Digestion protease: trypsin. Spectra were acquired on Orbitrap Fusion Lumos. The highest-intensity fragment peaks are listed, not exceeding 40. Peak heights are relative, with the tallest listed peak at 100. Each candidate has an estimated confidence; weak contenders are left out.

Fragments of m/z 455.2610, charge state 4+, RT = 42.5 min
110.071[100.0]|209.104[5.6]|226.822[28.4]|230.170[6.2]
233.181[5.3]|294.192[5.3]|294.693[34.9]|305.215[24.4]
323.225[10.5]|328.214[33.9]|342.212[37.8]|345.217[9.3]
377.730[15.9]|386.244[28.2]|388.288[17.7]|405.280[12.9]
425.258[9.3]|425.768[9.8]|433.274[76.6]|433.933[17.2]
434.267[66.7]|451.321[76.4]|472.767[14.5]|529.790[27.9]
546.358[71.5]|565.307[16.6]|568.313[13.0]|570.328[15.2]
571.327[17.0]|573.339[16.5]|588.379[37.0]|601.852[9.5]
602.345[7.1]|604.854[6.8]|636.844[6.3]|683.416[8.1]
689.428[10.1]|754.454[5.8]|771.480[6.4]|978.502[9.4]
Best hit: [+304.2071]-QLHAW[+3.9949]NATHK[+304.2071]
Probability correct: 90%
Formula: C69[13C]14H130N20[15N]4O21
Monoisotopic mass: 1817.0193 Da
Error: -2.4 ppm
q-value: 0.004
Marked peaks: 110.07 [H immonium]; 209.10 [int. HA]; 294.69 [y2²⁺]; 305.22 [cleaved tag]; 342.21 [b3²⁺]; 345.22 [y3²⁺]; 377.73 [b4²⁺]; 405.28 [a1]; 433.27 [b1]; 451.32 [y1]; 472.77 [b5²⁺]; 529.79 [b6²⁺]; 546.36 [b2]; 565.31 [b7²⁺]; 568.31 [y7²⁺]; 588.38 [y2]; 636.84 [y8²⁺]; 683.42 [b3]; 689.43 [y3]; 754.45 [b4]